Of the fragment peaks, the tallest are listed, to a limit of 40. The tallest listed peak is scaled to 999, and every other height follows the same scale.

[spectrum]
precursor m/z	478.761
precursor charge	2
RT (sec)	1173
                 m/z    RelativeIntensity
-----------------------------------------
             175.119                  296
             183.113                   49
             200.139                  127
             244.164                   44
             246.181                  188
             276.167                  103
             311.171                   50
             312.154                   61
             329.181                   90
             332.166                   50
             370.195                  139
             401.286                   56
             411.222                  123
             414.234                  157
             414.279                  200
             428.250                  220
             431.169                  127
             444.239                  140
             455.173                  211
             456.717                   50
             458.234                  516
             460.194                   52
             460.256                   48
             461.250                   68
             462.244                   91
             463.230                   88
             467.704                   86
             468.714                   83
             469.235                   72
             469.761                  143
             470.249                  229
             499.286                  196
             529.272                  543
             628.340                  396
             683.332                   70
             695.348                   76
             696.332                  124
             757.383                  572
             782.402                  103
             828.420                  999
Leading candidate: KAEVAPGER
Conf.: 0.99
Other possibilities: n/a
Mods: none | Chemical formula: C40H69N13O14 | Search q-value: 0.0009 | Order not shown by the fragments: P6-E8
Ions assigned: 175.119 = y1; 458.234 = y4; 529.272 = y5; 628.340 = y6; 757.383 = y7; 828.420 = y8; 200.139 = b2; 329.181 = b3; 428.250 = b4; 499.286 = b5; 782.402 = b8; 183.113 = b2-NH3; 311.171 = b3-H2O; 312.154 = b3-NH3; 411.222 = b4-NH3; 470.249 = p-NH3²⁺

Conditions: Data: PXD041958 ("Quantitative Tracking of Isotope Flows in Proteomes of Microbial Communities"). The study develops a proteomic stable isotope probing method that identifies and quantifies 15N incorporation into thousands of proteins from microbial community samples. It was validated with acid mine drainage biofilm standards of known 15N enrichment and then used to follow 15N flow from established into regrowing biofilms over time. These runs are repeat injections of one dynamic SIP sample at the first time point. Chemoautotrophic acid mine drainage biofilms grown in laboratory bioreactors with (15NH4)2SO4 as nitrogen source; whole-cell protein extract digested and analysed by LC-MS/MS on an LTQ Orbitrap Velos with Orbitrap MS2. Conditions of this sample: organism: acid mine drainage microbial community; material: biofilm; time: time point 0; setting: laboratory bioreactor, 40 °C, aerobic. Digested with trypsin. Precursors were fragmented using CID; instrument: LTQ Orbitrap Velos.